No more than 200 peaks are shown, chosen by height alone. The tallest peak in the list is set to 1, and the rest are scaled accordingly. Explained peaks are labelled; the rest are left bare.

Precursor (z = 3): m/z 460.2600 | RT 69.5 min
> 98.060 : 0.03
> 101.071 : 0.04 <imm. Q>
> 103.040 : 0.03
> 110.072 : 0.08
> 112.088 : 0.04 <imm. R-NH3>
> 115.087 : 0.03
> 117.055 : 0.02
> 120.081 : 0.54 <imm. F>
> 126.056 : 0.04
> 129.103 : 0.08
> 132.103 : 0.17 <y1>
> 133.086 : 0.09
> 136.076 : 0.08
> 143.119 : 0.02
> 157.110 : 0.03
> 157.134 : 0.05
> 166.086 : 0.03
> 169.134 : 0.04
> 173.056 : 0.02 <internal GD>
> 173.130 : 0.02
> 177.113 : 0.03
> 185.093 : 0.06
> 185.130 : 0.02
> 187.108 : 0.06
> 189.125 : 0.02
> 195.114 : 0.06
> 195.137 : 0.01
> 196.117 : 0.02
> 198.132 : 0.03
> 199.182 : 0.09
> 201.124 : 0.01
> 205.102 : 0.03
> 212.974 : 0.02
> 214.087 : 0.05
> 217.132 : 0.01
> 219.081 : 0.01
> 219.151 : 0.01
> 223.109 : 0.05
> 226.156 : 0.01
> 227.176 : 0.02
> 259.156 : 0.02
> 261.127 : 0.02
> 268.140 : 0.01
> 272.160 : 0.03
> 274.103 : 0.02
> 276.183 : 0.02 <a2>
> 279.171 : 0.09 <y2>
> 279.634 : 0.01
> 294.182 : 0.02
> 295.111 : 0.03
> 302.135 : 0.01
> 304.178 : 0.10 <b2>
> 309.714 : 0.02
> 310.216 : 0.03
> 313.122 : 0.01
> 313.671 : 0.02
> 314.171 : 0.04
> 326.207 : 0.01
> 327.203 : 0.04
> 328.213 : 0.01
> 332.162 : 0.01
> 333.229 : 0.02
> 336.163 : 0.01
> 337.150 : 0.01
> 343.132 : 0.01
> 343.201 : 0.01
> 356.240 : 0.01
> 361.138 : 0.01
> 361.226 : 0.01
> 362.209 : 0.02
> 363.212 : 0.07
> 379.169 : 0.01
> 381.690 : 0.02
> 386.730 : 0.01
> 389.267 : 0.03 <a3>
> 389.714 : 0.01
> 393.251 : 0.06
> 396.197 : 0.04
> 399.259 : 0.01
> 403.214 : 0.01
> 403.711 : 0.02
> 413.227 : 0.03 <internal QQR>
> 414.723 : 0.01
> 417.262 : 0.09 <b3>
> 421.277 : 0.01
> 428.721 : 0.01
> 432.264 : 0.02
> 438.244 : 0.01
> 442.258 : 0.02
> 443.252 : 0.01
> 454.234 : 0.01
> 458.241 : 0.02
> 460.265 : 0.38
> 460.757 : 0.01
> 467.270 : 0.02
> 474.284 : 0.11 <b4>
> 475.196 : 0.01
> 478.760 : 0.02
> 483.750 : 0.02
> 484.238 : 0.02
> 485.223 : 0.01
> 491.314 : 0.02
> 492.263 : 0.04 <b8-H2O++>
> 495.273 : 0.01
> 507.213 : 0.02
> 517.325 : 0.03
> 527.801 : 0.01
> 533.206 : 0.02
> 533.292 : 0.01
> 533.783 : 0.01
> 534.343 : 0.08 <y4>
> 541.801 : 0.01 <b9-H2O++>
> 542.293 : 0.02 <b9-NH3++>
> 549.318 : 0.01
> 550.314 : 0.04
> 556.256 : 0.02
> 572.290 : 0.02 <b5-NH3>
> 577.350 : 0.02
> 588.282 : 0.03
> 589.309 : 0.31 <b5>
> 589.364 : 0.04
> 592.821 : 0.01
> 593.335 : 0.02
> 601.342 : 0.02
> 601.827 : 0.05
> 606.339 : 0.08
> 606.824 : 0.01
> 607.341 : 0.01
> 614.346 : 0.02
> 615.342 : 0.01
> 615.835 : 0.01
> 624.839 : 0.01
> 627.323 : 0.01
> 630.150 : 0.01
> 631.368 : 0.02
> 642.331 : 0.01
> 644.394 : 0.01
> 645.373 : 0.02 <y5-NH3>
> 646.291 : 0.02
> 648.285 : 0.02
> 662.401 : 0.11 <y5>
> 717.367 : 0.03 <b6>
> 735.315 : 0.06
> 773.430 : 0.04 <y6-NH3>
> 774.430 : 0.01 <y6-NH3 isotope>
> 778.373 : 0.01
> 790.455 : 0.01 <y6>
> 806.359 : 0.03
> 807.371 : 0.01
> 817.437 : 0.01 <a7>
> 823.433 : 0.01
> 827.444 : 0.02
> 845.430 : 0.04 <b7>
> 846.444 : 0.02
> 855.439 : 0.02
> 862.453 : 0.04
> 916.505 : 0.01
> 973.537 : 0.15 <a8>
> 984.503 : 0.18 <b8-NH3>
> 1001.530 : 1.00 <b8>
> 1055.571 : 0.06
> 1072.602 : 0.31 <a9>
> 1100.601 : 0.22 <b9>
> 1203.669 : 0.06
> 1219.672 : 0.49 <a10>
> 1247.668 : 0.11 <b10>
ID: RFLGDQQRVFL (prob. 0.99)
Modifications: none | Error: +4.7 ppm | Explained intensity: 56% | Bond coverage: 9 of 10 | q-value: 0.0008 | Protein match: Lysine-specific demethylase 3A (KDM3A, Q9Y4C1) | Position in protein: 132-142 | Species: Homo sapiens | Neutral mass: 1377.758 Da | Stretches of unproven order: R1-F2

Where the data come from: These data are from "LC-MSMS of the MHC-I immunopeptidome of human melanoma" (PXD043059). The sample is from Homo sapiens. The sample: extract: MHC class I immunoprecipitated peptides. Data were acquired on peptides that had not been treated with a protease. Mass spectrometer: orbitrap.